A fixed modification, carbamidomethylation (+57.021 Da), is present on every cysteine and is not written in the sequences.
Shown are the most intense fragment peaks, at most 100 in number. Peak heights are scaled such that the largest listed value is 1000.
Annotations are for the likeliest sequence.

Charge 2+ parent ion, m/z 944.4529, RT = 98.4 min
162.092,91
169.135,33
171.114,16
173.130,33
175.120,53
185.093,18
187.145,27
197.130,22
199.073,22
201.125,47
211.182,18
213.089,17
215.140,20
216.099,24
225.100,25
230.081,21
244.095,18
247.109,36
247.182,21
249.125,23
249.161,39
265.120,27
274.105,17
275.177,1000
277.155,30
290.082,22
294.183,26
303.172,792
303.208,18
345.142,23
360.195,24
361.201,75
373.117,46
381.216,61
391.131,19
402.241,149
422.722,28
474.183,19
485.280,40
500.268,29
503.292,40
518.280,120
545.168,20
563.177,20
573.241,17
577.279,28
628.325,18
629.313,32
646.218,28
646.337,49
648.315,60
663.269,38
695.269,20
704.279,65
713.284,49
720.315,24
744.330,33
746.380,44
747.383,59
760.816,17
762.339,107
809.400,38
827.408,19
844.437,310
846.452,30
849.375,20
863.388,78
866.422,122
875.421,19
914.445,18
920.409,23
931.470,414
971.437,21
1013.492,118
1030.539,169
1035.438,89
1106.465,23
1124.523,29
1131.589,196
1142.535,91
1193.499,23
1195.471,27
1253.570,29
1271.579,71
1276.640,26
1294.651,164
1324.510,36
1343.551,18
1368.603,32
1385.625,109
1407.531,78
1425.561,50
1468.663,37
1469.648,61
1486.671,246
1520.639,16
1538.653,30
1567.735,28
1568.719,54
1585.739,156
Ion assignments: a1 162.092, internal-VT-CO 173.130, internal-VT 201.125, internal-TN 216.099, internal-HS 225.100, internal-NE 244.095, a2 275.177, y2-NH3 277.155, y2 294.183, b2 303.172, internal-TNE 345.142, y3 381.216, b3 402.241, internal-TNEE 474.183, b4-H2O 485.280, y4-H2O 500.268, b4 503.292, y4 518.280, y5-H2O 628.325, y5-NH3 629.313, y5 646.337, b6 746.380, y6 809.400, y7 866.422, b7 875.421, y8 1013.492, y9-H2O 1124.523, y9 1142.535, y10-H2O 1253.570, y10 1271.579, y11-NH3 1368.603, y11 1385.625, y12-H2O 1468.663, y12-NH3 1469.648, y12 1486.671, y13-H2O 1567.735, y13-NH3 1568.719, y13 1585.739
Best match: (+26.02)-YLVTNEEFGYQHSFK - 0.85
Calculated monoisotopic mass: 1886.8839 Da | Precursor mass error: +3.9 ppm | Bonds covered: 12 of 14 | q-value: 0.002 | Observed mass: 1886.891 Da

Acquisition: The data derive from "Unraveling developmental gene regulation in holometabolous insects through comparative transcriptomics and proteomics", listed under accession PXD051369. Species of origin: Bombyx mori. Sample conditions: material: whole animal; time: egg, freshly laid (white); stage: egg. Peptides were generated by digestion with trypsin. Fragmentation was carried out by HCD, with Orbitrap Exploris 480 as the instrument.